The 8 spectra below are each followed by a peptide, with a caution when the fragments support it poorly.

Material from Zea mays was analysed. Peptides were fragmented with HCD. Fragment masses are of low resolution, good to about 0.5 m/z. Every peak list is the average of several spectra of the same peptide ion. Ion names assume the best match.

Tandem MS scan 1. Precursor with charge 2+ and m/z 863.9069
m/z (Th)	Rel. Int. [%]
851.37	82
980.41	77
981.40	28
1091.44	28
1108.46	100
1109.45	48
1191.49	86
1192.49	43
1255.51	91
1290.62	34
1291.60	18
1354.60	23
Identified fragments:
851.37 → y(8)
980.41 → y(9)
981.40 → y(9) isotope
1091.44 → y(10)-17
1108.46 → y(10)
1109.45 → y(10) isotope
1255.51 → y(11)
1354.60 → y(12)
Proposed peptides:
  ETAAVM[Oxidation]QEFTQSGGVR (confidence 0.90)
Elemental formula: C71H115N21O27S
Theoretical neutral mass: 1725.7992 Da
Explained intensity: 72%

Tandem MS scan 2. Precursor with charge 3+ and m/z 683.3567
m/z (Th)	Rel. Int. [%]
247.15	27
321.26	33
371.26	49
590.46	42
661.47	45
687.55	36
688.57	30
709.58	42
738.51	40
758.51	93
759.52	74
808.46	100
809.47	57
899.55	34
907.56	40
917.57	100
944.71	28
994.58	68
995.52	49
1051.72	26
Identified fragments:
321.26 → y(3)
709.58 → y(13)^2+
917.57 → y(9)
944.71 → y(17)^2+
994.58 → b(8)
995.52 → b(8) isotope
Proposed peptides:
  C[Carbamidomethyl]LLLMSYIHGSPLLESSK (confidence 0.90)
Elemental formula: C91H150N22O27S2
Theoretical neutral mass: 2047.0482 Da
Explained intensity: 31%

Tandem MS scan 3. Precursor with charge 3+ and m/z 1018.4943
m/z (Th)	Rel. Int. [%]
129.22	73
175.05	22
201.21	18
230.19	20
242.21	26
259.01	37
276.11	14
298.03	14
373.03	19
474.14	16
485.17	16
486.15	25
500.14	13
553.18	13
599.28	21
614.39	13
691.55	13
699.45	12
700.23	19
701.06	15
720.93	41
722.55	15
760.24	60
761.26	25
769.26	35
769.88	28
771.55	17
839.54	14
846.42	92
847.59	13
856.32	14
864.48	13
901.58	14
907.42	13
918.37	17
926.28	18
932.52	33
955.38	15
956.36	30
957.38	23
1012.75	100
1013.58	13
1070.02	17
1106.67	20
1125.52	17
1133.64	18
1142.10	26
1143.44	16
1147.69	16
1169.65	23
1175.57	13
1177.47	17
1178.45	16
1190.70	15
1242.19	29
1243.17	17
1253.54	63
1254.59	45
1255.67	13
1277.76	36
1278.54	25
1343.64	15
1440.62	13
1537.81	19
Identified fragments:
259.01 → b(2)
276.11 → y(2)
500.14 → b(4)
553.18 → b(5)-18
691.55 → y(12)^2+
700.23 → b(6)
760.24 → y(6)
761.26 → y(6) isotope
932.52 → y(26)^3+
956.36 → y(8)
957.38 → y(8) isotope
1012.75 → parent-18^3+
1106.67 → y(20)^2+
1125.52 → b(11)-18
1142.10 → y(21)^2+
1143.44 → b(11)
1147.69 → b(22)^2+
1177.47 → y(22)^2+
1242.19 → y(23)^2+
1253.54 → y(11)
1254.59 → y(11) isotope
1277.76 → y(24)^2+
Proposed peptides:
  EELKAEAATEAVAEETKPAEPVPEEEEK (confidence 0.90)
Elemental formula: C130H209N31O53
Theoretical neutral mass: 3052.4612 Da
Explained intensity: 43%

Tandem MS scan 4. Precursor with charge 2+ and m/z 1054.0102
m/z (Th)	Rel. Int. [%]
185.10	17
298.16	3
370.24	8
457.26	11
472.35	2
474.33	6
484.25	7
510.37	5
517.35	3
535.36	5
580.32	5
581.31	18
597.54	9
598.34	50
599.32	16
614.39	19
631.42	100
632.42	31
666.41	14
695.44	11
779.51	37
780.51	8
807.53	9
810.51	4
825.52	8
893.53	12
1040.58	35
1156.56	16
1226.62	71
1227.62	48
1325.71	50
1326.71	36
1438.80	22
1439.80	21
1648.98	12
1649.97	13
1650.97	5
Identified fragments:
517.35 → y(4)-17
631.42 → y(5)
632.42 → y(5) isotope
893.53 → y(7)
1040.58 → y(8)
1226.62 → y(10)
1227.62 → y(10) isotope
1325.71 → y(11)
1326.71 → y(11) isotope
1438.80 → y(12)
1439.80 → y(12) isotope
1648.98 → y(14)
1649.97 → y(14) isotope
Proposed peptides:
  AASDNPLLVADFDFPPFDR (confidence 0.90)
Elemental formula: C97H139N23O30
Theoretical neutral mass: 2106.0058 Da
Explained intensity: 61%

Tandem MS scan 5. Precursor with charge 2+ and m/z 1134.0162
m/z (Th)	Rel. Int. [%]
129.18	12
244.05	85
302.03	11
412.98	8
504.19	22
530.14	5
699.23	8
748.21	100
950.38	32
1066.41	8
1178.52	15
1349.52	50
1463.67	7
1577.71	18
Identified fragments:
244.05 → b(2)
504.19 → b(4)
748.21 → y(6)
950.38 → y(8)
1178.52 → y(10)
1349.52 → y(12)
1577.71 → y(14)
Proposed peptides:
  DQFLWDIGNLDSDPEEFAR (confidence 0.90)
Elemental formula: C101H143N25O35
Theoretical neutral mass: 2266.0178 Da
Explained intensity: 84%

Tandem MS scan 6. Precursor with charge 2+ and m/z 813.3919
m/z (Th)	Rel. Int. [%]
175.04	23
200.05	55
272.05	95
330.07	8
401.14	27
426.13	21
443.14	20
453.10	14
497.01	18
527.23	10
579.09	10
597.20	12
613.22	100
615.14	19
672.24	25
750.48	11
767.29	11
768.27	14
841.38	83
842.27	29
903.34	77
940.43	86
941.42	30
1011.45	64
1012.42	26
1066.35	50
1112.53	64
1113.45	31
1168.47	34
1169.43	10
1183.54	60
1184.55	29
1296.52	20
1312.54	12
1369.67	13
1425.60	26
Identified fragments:
175.04 → y(1)
272.05 → y(2)
401.14 → y(3)
426.13 → b(5)-17
443.14 → b(5)
597.20 → b(7)-18
613.22 → y(5)
615.14 → b(7)
767.29 → b(9)-18
768.27 → b(9)-17
841.38 → y(7)
842.27 → y(7) isotope
940.43 → y(8)
941.42 → y(8) isotope
1011.45 → y(9)
1012.42 → y(9) isotope
1112.53 → y(10)
1113.45 → y(10) isotope
1183.54 → y(11)
1184.55 → y(11) isotope
1312.54 → y(12)
1369.67 → y(13)
Proposed peptides:
  AANGEATAVVEPDEPR (confidence 0.99)
Elemental formula: C67H108N20O27
Theoretical neutral mass: 1624.7693 Da
Explained intensity: 70%

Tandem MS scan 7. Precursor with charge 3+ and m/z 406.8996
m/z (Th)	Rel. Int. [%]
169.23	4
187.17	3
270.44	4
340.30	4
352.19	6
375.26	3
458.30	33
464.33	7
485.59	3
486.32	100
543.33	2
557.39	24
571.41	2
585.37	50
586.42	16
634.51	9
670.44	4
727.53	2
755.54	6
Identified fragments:
187.17 → y(2)-17
340.30 → b(3)-17
458.30 → a(4)
464.33 → y(4)
486.32 → b(4)
557.39 → a(5)
585.37 → b(5)
586.42 → b(5) isotope
634.51 → y(6)
755.54 → b(7)
Proposed peptides:
  AREEVLGLFGK (confidence 0.90)
Elemental formula: C55H91N15O16
Theoretical neutral mass: 1217.6768 Da
Explained intensity: 90%

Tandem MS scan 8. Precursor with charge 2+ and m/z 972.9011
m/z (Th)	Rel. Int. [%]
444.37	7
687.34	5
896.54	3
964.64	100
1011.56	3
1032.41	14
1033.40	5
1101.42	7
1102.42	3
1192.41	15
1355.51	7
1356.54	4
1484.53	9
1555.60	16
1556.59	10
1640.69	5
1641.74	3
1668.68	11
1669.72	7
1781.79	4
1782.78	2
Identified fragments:
444.37 → y(4)
687.34 → b(5)-17
896.54 → y(7)
1011.56 → y(8)
1032.41 → b(8)-17
1033.40 → b(8)-17 isotope
1192.41 → b(9)-17
1355.51 → b(10)-17
1356.54 → b(10)-17 isotope
1484.53 → b(11)-17
1555.60 → b(12)-17
1556.59 → b(12)-17 isotope
1668.68 → b(13)-17
1669.72 → b(13)-17 isotope
1781.79 → b(14)-17
1782.78 → b(14)-17 isotope
Proposed peptides:
  C[Carbamidomethyl]EREEDDDC[Carbamidomethyl]YEALLK (confidence 0.60)